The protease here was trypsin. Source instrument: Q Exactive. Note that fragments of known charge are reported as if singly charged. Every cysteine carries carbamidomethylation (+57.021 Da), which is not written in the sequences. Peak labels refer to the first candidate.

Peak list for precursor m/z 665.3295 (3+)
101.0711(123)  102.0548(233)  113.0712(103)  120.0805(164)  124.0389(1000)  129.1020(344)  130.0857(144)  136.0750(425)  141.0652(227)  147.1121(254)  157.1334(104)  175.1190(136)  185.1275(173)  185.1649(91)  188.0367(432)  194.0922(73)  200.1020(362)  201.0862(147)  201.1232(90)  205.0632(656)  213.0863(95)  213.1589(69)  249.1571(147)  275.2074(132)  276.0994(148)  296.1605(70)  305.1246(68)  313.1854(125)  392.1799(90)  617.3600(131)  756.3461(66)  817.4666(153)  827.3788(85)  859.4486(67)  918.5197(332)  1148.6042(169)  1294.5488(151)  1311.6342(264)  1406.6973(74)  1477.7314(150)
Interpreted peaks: 147.1121 -> y(1) +K, 275.2074 -> y(2) +K, 617.3600 -> y(5) +NDI, 817.4666 -> y(7) +TV, 918.5197 -> y(8) +T, 1148.6042 -> y(10) +TE, 1406.6973 -> y(12) +EE, 1477.7314 -> y(13) +A, 205.0632 -> b(2) +GM(ox), 276.0994 -> b(3) +A, 129.1020 -> y(1)-18, 130.0857 -> y(1)-17, 141.0652 -> b(2)-64, 313.1854 -> int. AQL, 101.0711 -> imm. Q, 102.0548 -> imm. E
Matches:
#1 GM(ox)AQLAEETETTVNDIKK: near certain, 99%
Molecular formula: C82H140N22O33S; Theoretical neutral mass: 1992.9674 Da; Precursor error: -0.4 ppm; Explained intensity: 43%; Backbone bonds with an ion: 10 of 17; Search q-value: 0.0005; Residues the ladder does not order: G1-M2, Q4-L5, T9-E10, T12-V13, N14-I16